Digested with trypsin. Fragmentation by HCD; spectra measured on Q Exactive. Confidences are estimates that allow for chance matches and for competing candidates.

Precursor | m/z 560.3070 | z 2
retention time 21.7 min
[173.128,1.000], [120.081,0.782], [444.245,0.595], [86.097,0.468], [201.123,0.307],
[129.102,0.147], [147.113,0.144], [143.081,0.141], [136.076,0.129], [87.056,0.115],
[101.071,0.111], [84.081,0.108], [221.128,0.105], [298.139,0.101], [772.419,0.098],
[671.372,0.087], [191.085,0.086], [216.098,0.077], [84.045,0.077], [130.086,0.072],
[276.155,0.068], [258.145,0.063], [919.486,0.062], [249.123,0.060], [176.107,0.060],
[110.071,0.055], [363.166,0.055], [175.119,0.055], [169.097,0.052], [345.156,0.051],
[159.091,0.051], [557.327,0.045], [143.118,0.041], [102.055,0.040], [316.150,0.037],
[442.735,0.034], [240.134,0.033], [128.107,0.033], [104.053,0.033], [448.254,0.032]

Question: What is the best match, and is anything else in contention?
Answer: SLFTNIPAEK
Posterior probability: 99%

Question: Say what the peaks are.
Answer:
m/z 173.128: a2
m/z 120.081: imm(F)
m/z 444.245: y4
m/z 86.097: imm(L/I)
m/z 201.123: b2
m/z 129.102: y1-H2O
m/z 147.113: y1
m/z 87.056: imm(N)
m/z 84.081: imm(K-NH3)
m/z 221.128: int. FT-CO
m/z 298.139: int. PAE
m/z 772.419: y7
m/z 671.372: y6
m/z 216.098: int. TN
m/z 84.045: imm(E-H2O)
m/z 130.086: y1-NH3
m/z 276.155: y2
m/z 258.145: y2-H2O
m/z 919.486: y8
m/z 249.123: int. FT
m/z 363.166: int. FTN
m/z 169.097: int. PA
m/z 345.156: int. FTN-H2O
m/z 557.327: y5
m/z 102.055: imm(E)